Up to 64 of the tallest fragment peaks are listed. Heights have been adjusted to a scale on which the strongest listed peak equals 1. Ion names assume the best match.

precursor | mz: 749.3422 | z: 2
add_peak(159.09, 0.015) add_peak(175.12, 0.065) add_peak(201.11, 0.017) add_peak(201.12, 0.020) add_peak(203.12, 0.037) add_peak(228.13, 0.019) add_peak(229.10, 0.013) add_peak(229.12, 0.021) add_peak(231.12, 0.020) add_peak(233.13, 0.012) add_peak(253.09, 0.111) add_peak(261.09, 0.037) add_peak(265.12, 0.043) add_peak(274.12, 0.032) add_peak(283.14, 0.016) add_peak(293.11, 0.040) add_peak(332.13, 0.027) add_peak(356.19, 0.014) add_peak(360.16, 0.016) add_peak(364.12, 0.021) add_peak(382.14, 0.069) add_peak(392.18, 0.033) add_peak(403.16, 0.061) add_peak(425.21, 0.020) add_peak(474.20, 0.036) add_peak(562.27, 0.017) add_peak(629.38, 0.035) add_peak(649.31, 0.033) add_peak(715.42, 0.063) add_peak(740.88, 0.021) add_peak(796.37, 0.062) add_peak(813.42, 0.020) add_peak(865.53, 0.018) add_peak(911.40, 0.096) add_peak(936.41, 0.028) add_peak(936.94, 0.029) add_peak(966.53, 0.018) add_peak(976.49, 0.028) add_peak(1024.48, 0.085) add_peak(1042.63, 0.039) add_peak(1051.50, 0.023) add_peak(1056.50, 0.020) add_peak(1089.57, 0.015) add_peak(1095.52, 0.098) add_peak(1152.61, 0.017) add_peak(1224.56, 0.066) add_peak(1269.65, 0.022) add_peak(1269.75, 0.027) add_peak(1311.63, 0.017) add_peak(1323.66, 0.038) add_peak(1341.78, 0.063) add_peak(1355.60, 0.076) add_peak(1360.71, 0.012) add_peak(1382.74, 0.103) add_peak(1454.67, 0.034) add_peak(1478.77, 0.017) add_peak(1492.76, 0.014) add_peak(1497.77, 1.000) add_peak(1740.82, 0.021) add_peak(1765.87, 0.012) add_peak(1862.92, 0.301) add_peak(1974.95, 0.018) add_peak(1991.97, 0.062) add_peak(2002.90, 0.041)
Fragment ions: 175.12 (y1 +R), 425.21 (y3 +SY), 562.27 (y4 +H), 649.31 (y5 +S), 796.37 (y6 +F), 911.40 (y7 +D), 1024.48 (y8 +L), 1095.52 (y9 +A), 1224.56 (y10 +E), 1355.60 (y11 +M), 274.12 (b2 +(+43.01)-VM), 403.16 (b3 +E), 474.20 (b4 +A), 936.41 (b8), 332.13 (internal MEA)
ID: (+43.01)-VMEALDFSHSYR
Confidence: probable, 90%
Modifications: carbamylation on the N-terminus
Molecular formula: C65H96N18O21S
Calculated monoisotopic mass: 1496.6718 Da
Matched intensity: 23%
Backbone bonds with an ion: 10 of 11
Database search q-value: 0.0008

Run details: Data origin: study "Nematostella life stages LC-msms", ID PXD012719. Sampled organism(s): Nematostella vectensis. Peptides were produced with trypsin as the protease. Instrument for these spectra: Q Exactive. Fragment m/z values are singly charged equivalents where a charge could be assigned, and as recorded otherwise.